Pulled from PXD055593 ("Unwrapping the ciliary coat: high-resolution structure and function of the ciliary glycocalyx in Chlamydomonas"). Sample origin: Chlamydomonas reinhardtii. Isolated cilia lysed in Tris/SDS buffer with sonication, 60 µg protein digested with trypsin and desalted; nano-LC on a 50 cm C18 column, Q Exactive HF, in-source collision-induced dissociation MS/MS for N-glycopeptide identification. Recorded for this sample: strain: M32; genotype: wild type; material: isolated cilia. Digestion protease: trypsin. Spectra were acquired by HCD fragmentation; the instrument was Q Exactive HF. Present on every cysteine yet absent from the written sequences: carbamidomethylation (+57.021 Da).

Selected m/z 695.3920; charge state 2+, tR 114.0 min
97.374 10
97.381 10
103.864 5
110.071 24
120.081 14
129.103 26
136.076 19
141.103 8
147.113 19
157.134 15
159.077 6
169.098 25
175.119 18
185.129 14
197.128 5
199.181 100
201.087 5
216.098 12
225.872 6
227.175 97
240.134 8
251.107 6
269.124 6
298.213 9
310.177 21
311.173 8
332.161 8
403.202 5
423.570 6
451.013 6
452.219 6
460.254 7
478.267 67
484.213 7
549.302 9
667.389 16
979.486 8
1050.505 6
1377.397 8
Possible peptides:
  LLLAGSANTAPAYK (secure, 99%)
Formula: C63H104N16O19
Calculated monoisotopic mass: 1388.7664 Da
Precursor error: +2.2 ppm
Intensity explained: 73%
Bond coverage: 6 of 13
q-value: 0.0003
Observed mass: 1388.769 Da
Cleavage: one end was not made by the enzyme
Fragment ions: 199.181 a2, 227.175 b2, 478.267 y4, 129.103 y1-H2O, 169.098 internal AP, 310.177 y2, 147.113 y1, 136.076 Y immonium, 157.134 internal LA-CO, 185.129 internal LA, 216.098 internal NT, 549.302 y5, 298.213 internal LLA, 141.103 internal AP-CO, 332.161 internal PAY, 240.134 internal APA, 979.486 y10, 460.254 y4-H2O, 159.077 internal SA